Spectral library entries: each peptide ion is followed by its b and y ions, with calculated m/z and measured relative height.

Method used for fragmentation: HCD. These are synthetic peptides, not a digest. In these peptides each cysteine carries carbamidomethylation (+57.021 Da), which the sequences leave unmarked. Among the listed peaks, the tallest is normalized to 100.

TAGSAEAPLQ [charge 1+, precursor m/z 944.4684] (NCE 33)
BEGIN PEAKS
    147.076 34 (y1)
    173.092 5 (b2)
    230.114 4 (b3)
    260.160 15 (y2)
    317.146 5 (b4)
    357.213 100 (y3)
    388.183 6 (b5)
    428.250 31 (y4)
    517.225 9 (b6)
    588.262 10 (b7)
END PEAKS

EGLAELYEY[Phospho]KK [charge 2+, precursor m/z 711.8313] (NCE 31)
BEGIN PEAKS
    147.113 10 (y1)
    187.071 33 (b2)
    275.208 9 (y2)
    300.155 31 (b3)
    371.193 10 (b4)
    405.675 2 (y5++)
    462.217 7 (y6++)
    500.235 12 (b5)
    518.237 32 (y3)
    526.739 11 (y7++)
    562.257 32 (y8++)
    613.319 4 (b6)
    618.799 11 (y9++)
    647.280 41 (y4)
    810.343 100 (y5)
    905.425 3 (b8)
    923.427 72 (y6)
    1052.470 39 (y7)
    1123.507 47 (y8)
    1236.591 2 (y9)
END PEAKS

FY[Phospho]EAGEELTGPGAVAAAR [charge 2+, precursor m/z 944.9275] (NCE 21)
BEGIN PEAKS
    175.119 17 (y1)
    246.156 14 (y2)
    317.193 23 (y3)
    388.230 35 (y4)
    391.105 14 (b2)
    487.299 13 (y5)
    520.148 25 (b3)
    591.185 34 (b4)
    648.207 14 (b5)
    712.410 48 (y8)
    749.878 11 (y16++)
    769.432 100 (y9)
    777.249 22 (b6)
    870.479 74 (y10)
    906.292 30 (b7)
    983.563 34 (y11)
    1019.376 44 (b8)
    1112.606 35 (y12)
    1120.423 37 (b9)
    1177.445 19 (b10)
    1241.648 10 (y13)
    1298.670 25 (y14)
    1369.707 17 (y15)
    1402.556 5 (b13)
    1498.750 7 (y16)
    1501.625 14 (b14)
    1643.699 4 (b16)
    1714.736 4 (b17)
END PEAKS

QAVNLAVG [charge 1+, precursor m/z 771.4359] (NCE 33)
BEGIN PEAKS
    200.103 36 (b2)
    299.171 100 (b3)
    413.214 28 (b4)
    526.298 20 (b5)
    597.336 33 (b6)
END PEAKS

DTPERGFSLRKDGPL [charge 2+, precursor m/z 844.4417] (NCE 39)
BEGIN PEAKS
    132.102 5 (y1)
    217.082 19 (b2)
    229.155 100 (y2)
    286.176 12 (y3)
    529.298 25 (y5)
    545.306 5 (y10++)
    580.296 12 (b10++)
    623.357 30 (y11++)
    644.344 70 (b11++)
    701.857 66 (b12++)
    736.404 17 (y13++)
    778.894 18 (b14++)
    786.928 80 (y14++)
    798.483 8 (y7)
    885.515 13 (y8)
    890.400 7 (b8)
    1003.484 7 (b9)
    1032.584 8 (y9)
    1089.605 40 (y10)
    1159.585 6 (b10)
END PEAKS

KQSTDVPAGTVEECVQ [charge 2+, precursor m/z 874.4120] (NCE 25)
BEGIN PEAKS
    147.076 24 (y1)
    246.145 22 (y2)
    257.161 2 (b2)
    344.193 3 (b3)
    406.175 13 (y3)
    535.218 5 (y4)
    542.785 2 (b11++)
    560.267 8 (b5)
    607.307 3 (b12++)
    659.336 100 (b6)
    664.261 7 (y5)
    671.828 6 (b13++)
    751.843 18 (b14++)
    756.389 6 (b7)
    763.329 6 (y6)
    801.377 13 (b15++)
    827.426 13 (b8)
    884.447 5 (b9)
    921.398 6 (y8)
    985.495 10 (b10)
    992.435 3 (y9)
    1084.563 14 (b11)
    1089.488 66 (y10)
    1188.557 4 (y11)
    1213.606 10 (b12)
    1342.649 9 (b13)
    1502.679 5 (b14)
    1601.748 2 (b15)
END PEAKS

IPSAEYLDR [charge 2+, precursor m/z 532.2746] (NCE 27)
BEGIN PEAKS
    175.119 3 (y1)
    211.144 5 (b2)
    298.176 1 (b3)
    403.230 1 (y3)
    475.733 100 (y8++)
    566.293 5 (y4)
    695.336 5 (y5)
    766.373 8 (y6)
    853.405 25 (y7)
    950.458 14 (y8)
END PEAKS

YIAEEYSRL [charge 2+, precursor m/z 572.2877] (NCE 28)
BEGIN PEAKS
    277.155 28 (b2)
    288.203 1 (y2)
    348.192 6 (b3)
    375.235 4 (y3)
    477.234 1 (b4)
    538.298 11 (y4)
    667.341 16 (y5)
    796.384 19 (y6)
    867.421 100 (y7)
    980.505 5 (y8)
END PEAKS

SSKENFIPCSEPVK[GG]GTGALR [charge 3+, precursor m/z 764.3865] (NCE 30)
BEGIN PEAKS
    175.071 1 (b2)
    175.119 8 (y1)
    288.203 2 (y2)
    303.166 4 (b3)
    359.240 1 (y3)
    403.706 1 (b7++)
    408.738 7 (y7++)
    416.262 7 (y4)
    432.209 8 (b4)
    458.272 2 (y8++)
    506.799 86 (y9++)
    517.309 8 (y5)
    546.252 8 (b5)
    574.331 56 (y6)
    614.836 1 (y11++)
    640.285 2 (b11++)
    693.320 23 (b6)
    694.851 6 (y12++)
    743.378 100 (y13++)
    799.920 9 (y14++)
    806.404 50 (b7)
    816.469 40 (y7)
    873.454 1 (y15++)
    903.457 2 (b8)
    915.537 11 (y8)
    1012.590 81 (y9)
    1063.488 2 (b9)
    1141.632 6 (y10)
    1150.520 2 (b10)
    1228.664 14 (y11)
    1279.562 9 (b11)
    1388.695 4 (y12)
    1475.683 1 (b13)
    1485.748 16 (y13)
END PEAKS

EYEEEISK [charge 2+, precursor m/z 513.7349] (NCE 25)
BEGIN PEAKS
    147.113 16 (y1)
    234.145 100 (y2)
    293.113 11 (b2)
    347.229 39 (y3)
    367.682 12 (y6++)
    422.156 2 (b3)
    449.214 10 (y7++)
    476.271 61 (y4)
    605.314 90 (y5)
    734.357 89 (y6)
    897.420 5 (y7)
END PEAKS